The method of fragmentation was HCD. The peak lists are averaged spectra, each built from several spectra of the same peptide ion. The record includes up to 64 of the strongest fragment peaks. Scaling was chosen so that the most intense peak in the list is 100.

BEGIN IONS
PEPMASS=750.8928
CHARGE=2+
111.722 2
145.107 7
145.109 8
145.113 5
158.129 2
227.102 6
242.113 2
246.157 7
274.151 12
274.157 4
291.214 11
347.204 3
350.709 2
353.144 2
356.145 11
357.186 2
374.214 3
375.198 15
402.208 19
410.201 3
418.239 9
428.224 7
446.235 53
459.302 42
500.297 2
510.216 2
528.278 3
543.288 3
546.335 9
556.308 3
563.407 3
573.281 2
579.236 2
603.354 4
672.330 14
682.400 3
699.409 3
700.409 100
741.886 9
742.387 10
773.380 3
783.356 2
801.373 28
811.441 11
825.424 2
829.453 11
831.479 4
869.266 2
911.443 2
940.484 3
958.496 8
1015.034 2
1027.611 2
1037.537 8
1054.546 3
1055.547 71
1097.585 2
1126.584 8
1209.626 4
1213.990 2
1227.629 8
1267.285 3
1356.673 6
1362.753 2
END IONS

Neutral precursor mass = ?
By the relation M = (m/z − 1.00728) × 2, M is 1499.771 Da.

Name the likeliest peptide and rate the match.
(+144.10)-ETAPEEPGSPAK(+144.10)
P(correct): 99%

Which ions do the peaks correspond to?
700.409 is y6 | 1055.547 is y9 | 446.235 is b3 | 459.302 is y3 | 801.373 is b6 | 375.198 is b2 | 672.330 is b5 | 274.151 is b1 | 811.441 is y7-H2O | 829.453 is y7 | 356.145 is internal PEE | 291.214 is y1 | 742.387 is precursor-H2O²⁺ iso1 | 741.886 is precursor-H2O²⁺ | 546.335 is y4 | 418.239 is a3 | 958.496 is y8 | 1126.584 is y10 | 145.109 is whole tag | 1037.537 is y9-H2O | 1227.629 is y11 | 246.157 is a1 | 428.224 is b3-H2O | 227.102 is internal PE | 603.354 is y5 | 1209.626 is y11-H2O | 940.484 is y8-H2O | 347.204 is a2 | 528.278 is y9²⁺ | 543.288 is b4 | 682.400 is y6-H2O | 773.380 is a6 | 410.201 is internal PGSPA | 783.356 is b6-H2O | 510.216 is internal PEEPG | 357.186 is b2-H2O | 350.709 is y6²⁺ | 242.113 is internal PGS

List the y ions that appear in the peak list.
y1, y3, y4, y5, y6, y7, y8, y9, y10 and y11.